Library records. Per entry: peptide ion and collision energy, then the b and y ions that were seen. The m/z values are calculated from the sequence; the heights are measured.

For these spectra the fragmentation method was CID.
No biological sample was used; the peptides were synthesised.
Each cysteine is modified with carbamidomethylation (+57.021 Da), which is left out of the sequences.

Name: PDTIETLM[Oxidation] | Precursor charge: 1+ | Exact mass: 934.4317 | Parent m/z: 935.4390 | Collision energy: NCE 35
Product m/z,Height,ion
770.393,1.00,b7
723.359,0.06,y6
657.309,0.43,b6
622.312,0.08,y5
556.261,0.76,b5
509.228,0.16,y4
427.219,0.18,b4
380.185,0.06,y3
314.135,0.16,b3
279.137,0.02,y2
//

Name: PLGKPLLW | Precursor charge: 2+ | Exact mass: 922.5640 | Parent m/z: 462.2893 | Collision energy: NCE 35
Product m/z,Height,ion
826.519,0.17,y7
719.481,0.58,b7
713.434,1.00,y6
656.413,0.02,y5
606.397,0.11,b6
528.318,0.10,y4
493.313,0.01,b5
431.265,0.03,y3
413.763,0.02,y7(2+)
396.261,0.11,b4
360.244,0.25,b7(2+)
318.181,0.10,y2
268.166,0.02,b3
211.144,0.23,b2
205.097,0.36,y1
//

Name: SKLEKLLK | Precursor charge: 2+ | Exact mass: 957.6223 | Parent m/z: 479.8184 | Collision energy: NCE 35
Product m/z,Height,ion
812.524,0.34,b7
743.503,1.00,y6
699.440,0.09,b6
630.419,0.29,y5
586.356,0.05,b5
501.376,0.14,y4
458.261,0.16,b4
436.302,0.07,y7(2+)
406.766,0.04,b7(2+)
373.281,0.10,y3
372.255,0.03,y6(2+)
329.218,0.12,b3
293.682,0.05,b5(2+)
260.197,0.05,y2
216.134,0.28,b2
147.113,0.08,y1
//

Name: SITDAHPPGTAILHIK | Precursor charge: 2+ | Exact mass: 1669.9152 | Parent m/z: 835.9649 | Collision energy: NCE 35
Product m/z,Height,ion
1411.733,0.03,b14
1274.674,0.16,b13
1183.695,0.05,y11
1161.590,0.06,b12
1048.506,0.03,b11
1046.636,1.00,y10
949.583,0.08,y9
852.530,0.04,y8
762.912,0.18,b15(2+)
735.907,0.05,y14(2+)
722.347,0.03,b7
706.370,0.26,b14(2+)
694.461,0.01,y6
685.383,0.02,y13(2+)
627.870,0.06,y12(2+)
625.294,0.32,b6
623.424,0.01,y5
592.351,0.04,y11(2+)
581.299,0.01,b12(2+)
523.821,0.06,y10(2+)
510.340,0.02,y4
488.235,0.02,b5
397.256,0.03,y3
//